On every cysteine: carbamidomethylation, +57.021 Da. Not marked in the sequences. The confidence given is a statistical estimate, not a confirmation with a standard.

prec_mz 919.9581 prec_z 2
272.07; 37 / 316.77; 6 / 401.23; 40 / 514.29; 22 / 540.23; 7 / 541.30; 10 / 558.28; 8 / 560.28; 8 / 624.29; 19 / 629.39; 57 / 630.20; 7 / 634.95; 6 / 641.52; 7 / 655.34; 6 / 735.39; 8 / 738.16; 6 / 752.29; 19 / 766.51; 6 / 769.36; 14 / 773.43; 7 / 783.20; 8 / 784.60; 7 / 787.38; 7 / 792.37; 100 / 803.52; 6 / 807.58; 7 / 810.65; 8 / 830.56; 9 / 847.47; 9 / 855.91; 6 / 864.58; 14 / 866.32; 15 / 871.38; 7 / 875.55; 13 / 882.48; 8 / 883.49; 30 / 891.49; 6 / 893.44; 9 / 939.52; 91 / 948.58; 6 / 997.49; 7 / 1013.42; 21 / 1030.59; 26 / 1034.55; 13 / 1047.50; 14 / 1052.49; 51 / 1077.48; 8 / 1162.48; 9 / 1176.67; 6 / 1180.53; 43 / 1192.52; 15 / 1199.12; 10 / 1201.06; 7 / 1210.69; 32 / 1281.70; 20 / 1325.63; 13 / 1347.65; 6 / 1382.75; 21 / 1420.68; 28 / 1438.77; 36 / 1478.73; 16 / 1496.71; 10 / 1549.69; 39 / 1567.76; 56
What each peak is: 272.07 y2, 401.23 y3, 514.29 y4, 540.23 b5-H2O, 541.30 b5-NH3, 558.28 b5, 629.39 y5, 630.20 y5 iso1, 641.52 y10 2+, 769.36 b7-H2O, 787.38 b7, 792.37 y6, 882.48 b8-H2O, 939.52 y7, 1030.59 b9-NH3, 1034.55 y8-H2O, 1047.50 b9, 1052.49 y8, 1180.53 y9, 1192.52 b10-H2O, 1210.69 b10, 1281.70 y10, 1325.63 b11, 1382.75 y11, 1420.68 b12-H2O, 1438.77 b12, 1478.73 y12-H2O, 1496.71 y12, 1549.69 b13-H2O, 1567.76 b13
Proposed peptide: DNLNTTQLFYDLEPR
Confidence: high
Competing matches: none
PTMs: none | Error: +9.2 ppm | Matched intensity: 72% | Bonds covered: 11 of 14 | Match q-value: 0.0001 | Observed mass: 1837.902 Da | Residues whose order the peaks leave open: D1-L3, P14-R15

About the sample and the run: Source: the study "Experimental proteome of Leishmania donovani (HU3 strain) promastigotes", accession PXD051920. Material from Leishmania donovani was analysed. Sample details: strain: HU3; material: promastigote cells; time: mid-logarithmic growth phase; medium: RPMI with 10% fetal bovine serum and hemin. Digestion was done with trypsin. What were the spectra measured on? LTQ Orbitrap Velos. Fragment m/z values are accurate only to about 0.5.